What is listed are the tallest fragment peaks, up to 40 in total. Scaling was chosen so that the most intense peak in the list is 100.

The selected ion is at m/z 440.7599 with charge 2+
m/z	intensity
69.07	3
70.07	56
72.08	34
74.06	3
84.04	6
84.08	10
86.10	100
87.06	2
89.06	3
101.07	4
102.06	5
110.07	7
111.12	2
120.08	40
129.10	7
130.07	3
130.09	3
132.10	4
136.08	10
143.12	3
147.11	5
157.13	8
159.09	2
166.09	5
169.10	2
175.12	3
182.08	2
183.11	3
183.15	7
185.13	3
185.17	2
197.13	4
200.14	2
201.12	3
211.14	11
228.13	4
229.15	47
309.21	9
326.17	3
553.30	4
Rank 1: AGVDPLVPL
Reliability: high
Not ruled out: n/a
Molecular formula: C41H69N9O12 | Precursor error: -1.5 ppm | Cleavages seen: 4 of 8 | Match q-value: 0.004 | Protein match: N-acetyl-D-glucosamine kinase (Nagk, Q9QZ08) | Protein positions: 60-68 | Species: Mus musculus | Neutral mass: 879.505 Da | Cleavage: one end was not made by the enzyme | Stretches of unproven order: A1-V3, D4-L6
Assigned peaks: 70.07 (Imm-P) | 72.08 (Imm-V) | 86.10 (Imm-L/I) | 101.07 (a2+) | 132.10 (y1+) | 197.13 (int(VP)) | 200.14 (a3+) | 211.14 (y2-H2O+) | 228.13 (b3+) | 229.15 (y2+) | 326.17 (int(DPL)) | 553.30 (b6+)

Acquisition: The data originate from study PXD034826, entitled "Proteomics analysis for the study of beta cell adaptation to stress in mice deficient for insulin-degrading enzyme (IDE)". The sample analysed here came from Mus musculus. Sample conditions: strain: NOD; material: pancreatic islets. The peptides come from proteins digested with trypsin. For these measurements the instrument was timsTOF. Processing: isotope clusters collapsed and converted to charge 1; other peaks left as measured.